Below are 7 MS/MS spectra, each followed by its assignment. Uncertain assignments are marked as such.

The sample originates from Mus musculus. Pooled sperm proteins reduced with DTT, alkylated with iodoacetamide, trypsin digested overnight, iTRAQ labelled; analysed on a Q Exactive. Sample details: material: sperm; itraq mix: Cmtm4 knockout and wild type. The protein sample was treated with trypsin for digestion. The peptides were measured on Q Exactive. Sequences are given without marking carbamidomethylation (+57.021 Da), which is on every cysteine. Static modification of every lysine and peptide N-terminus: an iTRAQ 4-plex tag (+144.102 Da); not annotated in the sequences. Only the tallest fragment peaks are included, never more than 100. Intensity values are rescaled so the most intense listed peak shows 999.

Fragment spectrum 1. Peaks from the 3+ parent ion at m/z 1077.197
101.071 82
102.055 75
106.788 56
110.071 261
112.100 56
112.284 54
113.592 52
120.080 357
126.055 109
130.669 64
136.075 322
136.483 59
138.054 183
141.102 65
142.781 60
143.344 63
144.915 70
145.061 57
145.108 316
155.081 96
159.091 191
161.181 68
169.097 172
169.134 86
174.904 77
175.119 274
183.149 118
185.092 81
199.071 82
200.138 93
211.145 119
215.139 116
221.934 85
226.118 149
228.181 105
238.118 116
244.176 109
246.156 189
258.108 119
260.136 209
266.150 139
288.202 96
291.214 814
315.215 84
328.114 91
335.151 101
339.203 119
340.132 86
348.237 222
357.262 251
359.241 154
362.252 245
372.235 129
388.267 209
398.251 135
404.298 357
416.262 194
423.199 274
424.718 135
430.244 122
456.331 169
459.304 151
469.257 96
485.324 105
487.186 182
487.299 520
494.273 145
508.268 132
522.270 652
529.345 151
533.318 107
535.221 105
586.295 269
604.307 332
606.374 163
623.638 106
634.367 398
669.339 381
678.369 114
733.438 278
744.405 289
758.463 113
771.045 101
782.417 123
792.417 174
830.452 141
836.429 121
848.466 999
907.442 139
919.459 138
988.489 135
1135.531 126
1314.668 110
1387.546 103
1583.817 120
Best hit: VADSSPFASELLIPDDCFVLDNGLCGK via the M+2 peak
Confidence in the match: 90%
Formula: C136[13C]6H223N33[15N]2O46S2; Explained intensity: 22%; Taxon: Mus musculus; Observed mass: 3228.569 Da (M+2 peak)
Explained peaks: 291.214 y1 | 348.237 y2 | 508.268 y3 | 678.369 y5 | 792.417 y6 | 907.442 y7 | 244.176 b1 | 315.215 b2 | 430.244 b3 | 604.307 b5 | 919.459 b8 | 1135.531 b10 | 586.295 b5-H2O | 988.489 b9-H2O | 102.055 imm E | 120.080 imm F | 145.108 cleaved tag

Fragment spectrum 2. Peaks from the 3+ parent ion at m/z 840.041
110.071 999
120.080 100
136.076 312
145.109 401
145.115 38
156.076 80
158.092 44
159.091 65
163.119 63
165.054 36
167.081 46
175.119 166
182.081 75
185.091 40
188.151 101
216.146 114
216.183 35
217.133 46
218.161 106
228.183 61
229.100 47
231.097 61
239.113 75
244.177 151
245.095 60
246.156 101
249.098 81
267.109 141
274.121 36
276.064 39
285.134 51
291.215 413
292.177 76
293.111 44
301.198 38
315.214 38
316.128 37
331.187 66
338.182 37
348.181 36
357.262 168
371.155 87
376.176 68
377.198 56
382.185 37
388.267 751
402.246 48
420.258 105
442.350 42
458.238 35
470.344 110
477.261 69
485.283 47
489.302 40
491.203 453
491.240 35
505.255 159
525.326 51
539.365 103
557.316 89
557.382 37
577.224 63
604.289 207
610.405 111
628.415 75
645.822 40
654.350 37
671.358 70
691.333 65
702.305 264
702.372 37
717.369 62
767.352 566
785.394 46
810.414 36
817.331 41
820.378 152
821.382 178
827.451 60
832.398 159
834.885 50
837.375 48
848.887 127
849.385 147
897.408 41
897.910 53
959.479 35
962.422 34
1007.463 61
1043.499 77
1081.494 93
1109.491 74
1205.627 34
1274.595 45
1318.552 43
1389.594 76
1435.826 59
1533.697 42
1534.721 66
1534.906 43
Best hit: ACDLLDARTEEDYPFHEEY via the M+1 peak
Confidence in the match: 99%
Formula: C107[13C]3H157N26[15N]O39S; Explained intensity: 40%; Taxon: Mus musculus; Observed mass: 2517.101 Da (M+1 peak)
Explained peaks: 182.081 y1 | 577.224 y4 | 216.146 b1 | 376.176 b2 | 491.203 b3 | 604.289 b4 | 717.369 b5 | 832.398 b6 | 1533.697 b12 | 767.352 b12(2+) | 848.887 b13(2+) | 897.408 b14(2+) | 293.111 y2-H2O | 962.422 b15-NH3(2+) | 188.151 a1 | 348.181 a2 | 382.185 PFH internal | 458.238 ARTE internal | 110.071 imm H | 120.080 imm F | 136.076 imm Y | 145.109 cleaved tag | 849.385 b13(2+) isotope | 897.910 b14(2+) isotope

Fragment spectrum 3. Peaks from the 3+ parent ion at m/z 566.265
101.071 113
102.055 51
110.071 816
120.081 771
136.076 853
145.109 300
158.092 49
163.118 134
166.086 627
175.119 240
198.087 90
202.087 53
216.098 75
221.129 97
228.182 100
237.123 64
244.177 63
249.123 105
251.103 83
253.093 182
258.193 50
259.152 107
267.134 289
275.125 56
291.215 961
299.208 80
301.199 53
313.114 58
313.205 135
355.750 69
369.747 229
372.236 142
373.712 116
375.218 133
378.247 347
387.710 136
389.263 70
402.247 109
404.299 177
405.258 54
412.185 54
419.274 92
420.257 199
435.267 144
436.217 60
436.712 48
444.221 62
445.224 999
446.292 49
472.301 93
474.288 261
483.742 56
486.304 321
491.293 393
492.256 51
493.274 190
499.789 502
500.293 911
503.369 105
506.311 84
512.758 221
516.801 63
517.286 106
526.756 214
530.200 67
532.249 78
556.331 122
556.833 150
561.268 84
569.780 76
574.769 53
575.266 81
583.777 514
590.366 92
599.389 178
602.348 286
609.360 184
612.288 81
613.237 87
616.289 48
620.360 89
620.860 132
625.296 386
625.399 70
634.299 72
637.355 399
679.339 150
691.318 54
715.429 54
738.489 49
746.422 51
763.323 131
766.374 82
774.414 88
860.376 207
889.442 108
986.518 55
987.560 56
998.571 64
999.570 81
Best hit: NLQHHDYNTYTF
Confidence in the match: 99%
Formula: C74[13C]3H105N20[15N]O23; Explained intensity: 50%; Taxon: Mus musculus; Observed mass: 1695.773 Da
Explained peaks: 166.086 y1 | 267.134 y2 | 259.152 b1 | 372.236 b2 | 500.293 b3 | 637.355 b4 | 774.414 b5 | 387.710 b5(2+) | 889.442 b6 | 445.224 b6(2+) | 526.756 b7(2+) | 583.777 b8(2+) | 634.299 b9(2+) | 249.123 y2-H2O | 412.185 y3-H2O | 436.217 b6-H2O(2+) | 436.712 b6-NH3(2+) | 574.769 b8-H2O(2+) | 575.266 b8-NH3(2+) | 625.296 b9-H2O(2+) | 472.301 a3 | 609.360 a4 | 746.422 a5 | 198.087 NT-H2O internal | 216.098 NT internal | 253.093 HD internal | 275.125 HH internal | 530.200 HDYN internal | 101.071 imm Q | 110.071 imm H | 120.081 imm F | 136.076 imm Y | 145.109 cleaved tag

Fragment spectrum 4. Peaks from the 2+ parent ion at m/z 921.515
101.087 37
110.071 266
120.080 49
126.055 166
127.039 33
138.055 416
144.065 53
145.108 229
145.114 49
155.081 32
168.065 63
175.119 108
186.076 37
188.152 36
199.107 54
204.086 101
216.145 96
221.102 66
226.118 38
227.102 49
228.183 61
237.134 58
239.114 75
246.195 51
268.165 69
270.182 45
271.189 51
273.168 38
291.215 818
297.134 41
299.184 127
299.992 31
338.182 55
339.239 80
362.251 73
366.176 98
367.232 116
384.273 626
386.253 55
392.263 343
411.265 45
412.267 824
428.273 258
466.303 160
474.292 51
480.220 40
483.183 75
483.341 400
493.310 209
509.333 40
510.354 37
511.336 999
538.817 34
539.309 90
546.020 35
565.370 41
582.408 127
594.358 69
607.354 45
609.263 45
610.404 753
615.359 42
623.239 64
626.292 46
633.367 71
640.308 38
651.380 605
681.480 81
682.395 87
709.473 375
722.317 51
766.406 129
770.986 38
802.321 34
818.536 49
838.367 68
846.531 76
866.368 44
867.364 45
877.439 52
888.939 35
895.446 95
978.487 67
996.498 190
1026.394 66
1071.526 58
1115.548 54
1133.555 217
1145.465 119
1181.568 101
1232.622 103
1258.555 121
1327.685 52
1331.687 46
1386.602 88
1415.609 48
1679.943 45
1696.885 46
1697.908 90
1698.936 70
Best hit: PGLVVVHTEDGTTTK
Confidence in the match: 99%
Formula: C75[13C]6H136N20[15N]2O26; Explained intensity: 66%; Taxon: Mus musculus; Observed mass: 1841.015 Da
Explained peaks: 291.215 y1 | 392.263 y2 | 493.310 y3 | 594.358 y4 | 651.380 y5 | 766.406 y6 | 895.446 y7 | 996.498 y8 | 1133.555 y9 | 1232.622 y10 | 1331.687 y11 | 299.184 b2 | 412.267 b3 | 511.336 b4 | 610.404 b5 | 709.473 b6 | 846.531 b7 | 474.292 b8(2+) | 538.817 b9(2+) | 633.367 y5-H2O | 877.439 y7-H2O | 978.487 y8-H2O | 1115.548 y9-H2O | 271.189 a2 | 384.273 a3 | 483.341 a4 | 582.408 a5 | 681.480 a6 | 818.536 a7 | 221.102 HT-H2O internal | 237.134 VH internal | 239.114 HT internal | 270.182 GLV internal | 338.182 VHT internal | 483.183 HTED internal | 110.071 imm H | 145.108 cleaved tag

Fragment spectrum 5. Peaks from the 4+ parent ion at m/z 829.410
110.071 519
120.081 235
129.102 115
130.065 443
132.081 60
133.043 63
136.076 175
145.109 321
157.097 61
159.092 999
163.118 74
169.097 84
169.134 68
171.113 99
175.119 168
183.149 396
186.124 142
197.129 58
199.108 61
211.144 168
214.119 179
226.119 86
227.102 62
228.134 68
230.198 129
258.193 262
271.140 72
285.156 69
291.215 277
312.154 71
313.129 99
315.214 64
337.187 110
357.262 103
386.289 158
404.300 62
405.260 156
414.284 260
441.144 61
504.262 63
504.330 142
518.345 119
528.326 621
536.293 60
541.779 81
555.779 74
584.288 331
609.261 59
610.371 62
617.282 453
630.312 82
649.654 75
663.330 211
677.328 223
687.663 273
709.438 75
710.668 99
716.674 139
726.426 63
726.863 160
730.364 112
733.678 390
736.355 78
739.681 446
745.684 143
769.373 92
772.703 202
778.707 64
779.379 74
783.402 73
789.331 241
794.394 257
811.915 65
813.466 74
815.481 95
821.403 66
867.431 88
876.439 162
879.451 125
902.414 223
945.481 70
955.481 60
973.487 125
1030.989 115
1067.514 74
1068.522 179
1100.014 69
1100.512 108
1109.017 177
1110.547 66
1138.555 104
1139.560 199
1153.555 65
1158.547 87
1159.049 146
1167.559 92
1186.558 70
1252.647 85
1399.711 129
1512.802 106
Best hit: LLHSPHQNVCEQAVWALGNIIGDGPQCR via the M+1 peak
Confidence in the match: 55%
Close rivals: LLHSPHQNVCEQAVWALGN[Deamidated]IIGDGPQCR, probability 35%
A deamidated peptide is hard to tell from a heavier isotope of the unmodified one.
Observed mass: 3313.611 Da (M+1 peak)
Explained peaks (best match): 175.119 y1 | 617.282 y5 | 789.331 y7 | 902.414 y8 | 1186.558 y11 | 258.193 b1 | 536.293 b8(2+) | 730.364 b11(2+) | 794.394 b12(2+) | 879.451 b14(2+) | 677.328 y13-NH3(2+) | 821.403 b13-NH3(2+) | 230.198 a1 | 285.156 LGN internal | 110.071 imm H | 133.043 imm C(cam) | 159.092 imm W | 145.109 cleaved tag

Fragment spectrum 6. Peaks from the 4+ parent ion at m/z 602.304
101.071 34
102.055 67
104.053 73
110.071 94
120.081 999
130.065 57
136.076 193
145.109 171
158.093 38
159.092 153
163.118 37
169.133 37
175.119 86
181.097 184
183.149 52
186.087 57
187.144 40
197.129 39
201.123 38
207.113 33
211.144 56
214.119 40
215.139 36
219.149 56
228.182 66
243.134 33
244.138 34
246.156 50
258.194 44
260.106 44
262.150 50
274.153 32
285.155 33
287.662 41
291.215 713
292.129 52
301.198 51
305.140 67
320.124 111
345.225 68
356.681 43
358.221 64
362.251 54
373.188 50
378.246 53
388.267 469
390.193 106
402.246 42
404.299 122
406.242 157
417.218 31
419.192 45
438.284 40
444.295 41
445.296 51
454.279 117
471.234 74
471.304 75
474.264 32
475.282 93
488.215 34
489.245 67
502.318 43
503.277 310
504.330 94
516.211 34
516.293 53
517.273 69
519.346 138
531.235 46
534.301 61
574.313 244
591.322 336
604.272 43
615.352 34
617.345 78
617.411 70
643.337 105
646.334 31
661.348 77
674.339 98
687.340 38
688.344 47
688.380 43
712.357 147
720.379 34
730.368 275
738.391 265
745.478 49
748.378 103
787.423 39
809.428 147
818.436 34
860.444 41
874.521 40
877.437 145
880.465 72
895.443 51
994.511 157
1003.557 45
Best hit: MNLASSFVN[Deamidated]GFVNAAFGQDK
Confidence in the match: 80%
Close rivals: MNLASSFVNGFVN[Deamidated]AAFGQDK, probability 5%
Taxon: Mus musculus; Observed mass: 2405.187 Da
Explained peaks (best match): 291.215 y1 | 406.242 y2 | 534.301 y3 | 591.322 y4 | 738.391 y5 | 809.428 y6 | 880.465 y7 | 390.193 b2 | 503.277 b3 | 574.313 b4 | 661.348 b5 | 748.378 b6 | 895.443 b7 | 994.511 b8 | 516.293 y3-H2O | 517.273 y3-NH3 | 720.379 y5-H2O | 489.245 y8-NH3(2+) | 643.337 b5-H2O | 730.368 b6-H2O | 877.437 b7-H2O | 475.282 a3 | 158.093 NA-CO internal | 186.087 NA internal | 214.119 VN internal | 285.155 VNA internal | 320.124 N[Deamidated]GF internal | 419.192 FVN[Deamidated]G internal | 101.071 imm Q | 104.053 imm M | 120.081 imm F | 145.109 cleaved tag

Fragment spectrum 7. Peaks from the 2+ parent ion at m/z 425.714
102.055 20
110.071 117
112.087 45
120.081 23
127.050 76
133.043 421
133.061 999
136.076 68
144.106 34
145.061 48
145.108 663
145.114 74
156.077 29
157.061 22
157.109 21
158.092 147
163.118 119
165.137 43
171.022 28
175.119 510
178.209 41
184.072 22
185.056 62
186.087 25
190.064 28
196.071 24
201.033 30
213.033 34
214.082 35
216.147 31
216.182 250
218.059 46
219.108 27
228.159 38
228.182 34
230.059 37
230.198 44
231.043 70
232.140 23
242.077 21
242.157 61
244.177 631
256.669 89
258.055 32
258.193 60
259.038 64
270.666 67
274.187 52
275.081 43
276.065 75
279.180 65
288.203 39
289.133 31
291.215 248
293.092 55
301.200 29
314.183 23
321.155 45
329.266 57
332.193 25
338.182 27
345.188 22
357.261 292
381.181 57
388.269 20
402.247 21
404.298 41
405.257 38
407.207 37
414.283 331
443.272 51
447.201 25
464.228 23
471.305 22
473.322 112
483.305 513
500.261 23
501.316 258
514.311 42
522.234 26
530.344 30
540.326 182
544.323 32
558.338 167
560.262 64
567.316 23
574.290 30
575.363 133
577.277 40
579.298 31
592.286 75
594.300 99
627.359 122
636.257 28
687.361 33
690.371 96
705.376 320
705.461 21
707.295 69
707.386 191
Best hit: VIGSGCN
Confidence in the match: 98%
Formula: C31[13C]3H59N10[15N]O12S; Explained intensity: 51%; Observed mass: 849.413 Da
Explained peaks: 133.061 y1 | 293.092 y2 | 244.177 b1 | 357.261 b2 | 414.283 b3 | 501.316 b4 | 558.338 b5 | 275.081 y2-H2O | 276.065 y2-NH3 | 483.305 b4-H2O | 540.326 b5-H2O | 216.182 a1 | 329.266 a2 | 473.322 a4 | 530.344 a5 | 133.043 imm C(cam) | 145.108 cleaved tag